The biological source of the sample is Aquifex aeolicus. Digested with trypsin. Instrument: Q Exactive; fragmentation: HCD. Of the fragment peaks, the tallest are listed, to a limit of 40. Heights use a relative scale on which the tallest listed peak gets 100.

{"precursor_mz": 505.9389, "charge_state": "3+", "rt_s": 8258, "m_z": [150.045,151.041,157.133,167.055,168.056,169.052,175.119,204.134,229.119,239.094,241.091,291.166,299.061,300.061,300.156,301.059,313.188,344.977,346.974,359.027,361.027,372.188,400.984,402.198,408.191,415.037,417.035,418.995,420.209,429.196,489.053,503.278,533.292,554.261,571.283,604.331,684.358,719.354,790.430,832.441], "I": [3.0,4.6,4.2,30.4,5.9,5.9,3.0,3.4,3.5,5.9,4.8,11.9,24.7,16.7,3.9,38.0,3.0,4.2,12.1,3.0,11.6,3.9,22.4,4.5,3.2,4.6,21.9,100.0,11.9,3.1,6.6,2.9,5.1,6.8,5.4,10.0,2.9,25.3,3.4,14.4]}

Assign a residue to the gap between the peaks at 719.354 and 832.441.
Gap 113.087: leucine or isoleucine (L/I), residue mass 113.084.

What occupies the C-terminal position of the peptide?
The residue is lysine (K).

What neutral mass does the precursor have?
1514.795 Da, where the mass equals 3 times (m/z − 1.00728).

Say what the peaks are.
y2	204.134
y3	291.166
y4	420.209
y5	533.292
y6	604.331
y7	719.354
y8	832.441
b4	372.188
b6	571.283
y4-H2O	402.198
b3-H2O	241.091
b6-NH3	554.261
int(IDA)	300.156
int(LQA)	313.188
int(DAIE)	429.196

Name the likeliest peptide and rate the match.
#1 GSNLQAIIDAIESGK	99%

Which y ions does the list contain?
y2, y3, y4, y5, y6, y7 and y8.

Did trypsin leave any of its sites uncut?
No, none.